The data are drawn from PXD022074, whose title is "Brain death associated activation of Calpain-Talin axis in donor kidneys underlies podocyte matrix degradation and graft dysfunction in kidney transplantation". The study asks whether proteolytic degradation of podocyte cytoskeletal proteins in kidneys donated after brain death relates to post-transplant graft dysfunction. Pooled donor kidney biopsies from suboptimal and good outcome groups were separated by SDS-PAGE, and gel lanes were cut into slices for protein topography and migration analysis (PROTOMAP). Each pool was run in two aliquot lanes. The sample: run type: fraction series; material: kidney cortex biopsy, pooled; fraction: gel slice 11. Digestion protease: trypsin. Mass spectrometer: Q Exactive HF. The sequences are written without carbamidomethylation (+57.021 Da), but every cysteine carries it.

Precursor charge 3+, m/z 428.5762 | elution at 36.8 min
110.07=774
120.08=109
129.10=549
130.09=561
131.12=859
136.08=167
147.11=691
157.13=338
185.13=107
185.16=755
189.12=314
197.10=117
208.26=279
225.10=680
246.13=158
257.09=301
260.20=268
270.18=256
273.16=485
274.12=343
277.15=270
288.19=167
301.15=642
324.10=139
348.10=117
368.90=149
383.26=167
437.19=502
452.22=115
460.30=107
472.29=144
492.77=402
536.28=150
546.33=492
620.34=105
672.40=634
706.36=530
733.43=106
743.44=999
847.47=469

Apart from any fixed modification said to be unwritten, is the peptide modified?
Nope.

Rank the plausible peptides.
- VLSHNLCTVLK [0.99]

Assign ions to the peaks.
110.07 (immonium H), 129.10 (y1-H2O), 130.09 (y1-NH3), 147.11 (y1), 185.16 (a2), 260.20 (y2), 452.22 (internal LSHN), 460.30 (y4), 492.77 (y8++), 536.28 (y9++), 620.34 (y5), 733.43 (y6), 847.47 (y7)

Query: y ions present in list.
y1, y2, y4, y5, y6, y7, y8 and y9.

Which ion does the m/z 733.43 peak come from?
You are looking at y6 at m/z 733.43, which corresponds to the last 6 residues (LCTVLK), charge 1+.